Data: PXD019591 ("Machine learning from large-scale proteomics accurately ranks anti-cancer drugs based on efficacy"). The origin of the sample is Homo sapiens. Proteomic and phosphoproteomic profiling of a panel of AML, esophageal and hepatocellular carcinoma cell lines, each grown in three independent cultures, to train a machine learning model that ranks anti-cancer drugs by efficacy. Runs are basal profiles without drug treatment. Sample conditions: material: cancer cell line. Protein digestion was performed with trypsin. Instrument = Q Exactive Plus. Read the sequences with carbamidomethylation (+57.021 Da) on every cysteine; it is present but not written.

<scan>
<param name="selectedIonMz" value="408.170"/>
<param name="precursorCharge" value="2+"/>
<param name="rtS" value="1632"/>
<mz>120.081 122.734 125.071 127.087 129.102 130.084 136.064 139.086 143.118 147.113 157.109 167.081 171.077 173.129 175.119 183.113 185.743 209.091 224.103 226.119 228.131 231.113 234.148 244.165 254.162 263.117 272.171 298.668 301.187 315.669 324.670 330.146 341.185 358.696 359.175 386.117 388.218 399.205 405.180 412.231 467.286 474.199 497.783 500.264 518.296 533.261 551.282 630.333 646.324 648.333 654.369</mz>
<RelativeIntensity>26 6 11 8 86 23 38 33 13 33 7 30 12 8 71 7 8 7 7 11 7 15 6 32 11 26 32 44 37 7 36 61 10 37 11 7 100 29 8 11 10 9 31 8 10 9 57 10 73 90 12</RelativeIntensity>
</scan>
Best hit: S[Phospho]PYSGPK (0.99)
Modified residues: phosphorylation on S1; Formula: C33H51N8O14P; Theoretical neutral mass: 814.3262 Da; Cleavages seen: 6 of 6; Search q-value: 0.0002; Precursor neutral mass: 814.325 Da; Order not shown by the fragments: none
Peak annotations: 129.102 -> y1-H2O, 130.084 -> y1-NH3, 147.113 -> y1, 167.081 -> b2-H3PO4, 244.165 -> y2, 301.187 -> y3, 324.670 -> y6²⁺, 330.146 -> b3-H3PO4, 388.218 -> y4, 474.199 -> b5-H3PO4, 551.282 -> y5, 648.333 -> y6